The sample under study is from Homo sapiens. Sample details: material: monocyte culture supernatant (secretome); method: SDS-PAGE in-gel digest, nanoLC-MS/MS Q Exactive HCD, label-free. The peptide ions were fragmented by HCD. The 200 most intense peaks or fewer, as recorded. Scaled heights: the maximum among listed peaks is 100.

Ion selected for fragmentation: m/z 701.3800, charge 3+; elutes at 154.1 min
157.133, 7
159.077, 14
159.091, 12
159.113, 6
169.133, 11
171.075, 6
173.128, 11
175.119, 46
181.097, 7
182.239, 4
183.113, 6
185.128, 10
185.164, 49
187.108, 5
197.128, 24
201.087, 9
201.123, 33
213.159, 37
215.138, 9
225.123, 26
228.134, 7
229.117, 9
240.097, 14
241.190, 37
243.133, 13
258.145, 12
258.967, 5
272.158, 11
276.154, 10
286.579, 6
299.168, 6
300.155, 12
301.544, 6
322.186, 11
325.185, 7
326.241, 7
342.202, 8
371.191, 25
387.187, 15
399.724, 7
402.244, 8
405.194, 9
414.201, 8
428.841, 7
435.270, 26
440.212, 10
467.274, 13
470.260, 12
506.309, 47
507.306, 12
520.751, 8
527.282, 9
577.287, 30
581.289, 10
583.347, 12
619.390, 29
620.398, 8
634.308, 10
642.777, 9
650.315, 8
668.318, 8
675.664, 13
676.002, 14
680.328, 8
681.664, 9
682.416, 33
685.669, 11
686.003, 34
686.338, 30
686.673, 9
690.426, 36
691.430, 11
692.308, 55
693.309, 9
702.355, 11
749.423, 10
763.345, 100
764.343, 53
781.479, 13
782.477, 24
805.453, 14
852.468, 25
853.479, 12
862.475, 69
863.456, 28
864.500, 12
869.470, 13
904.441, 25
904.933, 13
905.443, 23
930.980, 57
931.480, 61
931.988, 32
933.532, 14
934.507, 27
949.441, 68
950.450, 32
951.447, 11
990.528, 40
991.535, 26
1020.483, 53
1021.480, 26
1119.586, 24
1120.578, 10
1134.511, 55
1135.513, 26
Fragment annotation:
862.475: y8
506.309: y4
175.119: y1
990.528: y9
690.426: y6
619.390: y5
435.270: y3
991.535: y9 13C
371.191: int. LEQ
1119.586: y10
805.453: y7
159.077: b2
869.470: b9
300.155: int. DLA
272.158: b3
691.430: y6 13C
322.186: y2
440.212: b5-NH3
620.398: y5 13C
668.318: b7-NH3
342.202: int. IDL
325.185: b4-H2O
299.168: int. LAN
Hits:
- SALANIDLALEQGDALALFR isolated at M+1, 90%
PTMs: none; Formula: C93H153N25O30; From protein: Ras GTPase-activating-like protein IQGAP1 (IQGAP1, P46940); Protein positions: 307-326; Taxon: Homo sapiens; Neutral mass: 2101.118 Da (M+1 peak); Order not fixed by the main ion series: S1-A2, A4-A9